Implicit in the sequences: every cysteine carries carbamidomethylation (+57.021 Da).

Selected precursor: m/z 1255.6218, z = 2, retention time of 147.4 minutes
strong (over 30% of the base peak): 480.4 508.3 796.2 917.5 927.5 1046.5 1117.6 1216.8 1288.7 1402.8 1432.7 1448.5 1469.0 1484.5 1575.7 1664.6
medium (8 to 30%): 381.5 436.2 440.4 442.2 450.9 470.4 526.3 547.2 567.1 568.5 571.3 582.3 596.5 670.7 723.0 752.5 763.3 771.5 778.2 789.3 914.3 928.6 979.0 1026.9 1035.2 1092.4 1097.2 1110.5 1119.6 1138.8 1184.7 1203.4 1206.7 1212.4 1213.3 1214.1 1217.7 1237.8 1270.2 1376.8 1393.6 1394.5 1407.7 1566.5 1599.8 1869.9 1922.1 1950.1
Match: MDLTQLEMFNAVAEAGSITQAAAK, 0.90
PTMs: none
Molecular formula: C107H176N28O37S2
Calculated monoisotopic mass: 2509.2193 Da
Precursor mass error: +3.9 ppm
Intensity explained: 28%
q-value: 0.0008
Protein match: Uncharacterized HTH-type transcriptional regulator YneJ (yneJ, P77309)
Residues: 1-24
Residues the ladder does not order: M1-Q5, L6-A11, S17-K24
Peak labels:
m/z 571.3: b5-H2O+ or y6-H2O+
m/z 771.5: y8-H2O+
m/z 789.3: y8+
m/z 917.5: y10+
m/z 1046.5: y11+
m/z 1092.4: b9-NH3+
m/z 1117.6: y12+
m/z 1216.8: y13+
m/z 1217.7: y13+ isotope
m/z 1393.6: b12+
m/z 1575.7: b14-H2O+
m/z 1664.6: b15+
m/z 1922.1: y19+

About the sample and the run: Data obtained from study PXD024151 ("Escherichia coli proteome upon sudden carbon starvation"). In terms of species, the sample is from Escherichia coli. Sample details: material: cells. Enzymatic digestion was performed using trypsin. Recorded with CID fragmentation (instrument: LTQ Orbitrap Elite). The fragment scans are low resolution (about ±0.5 m/z).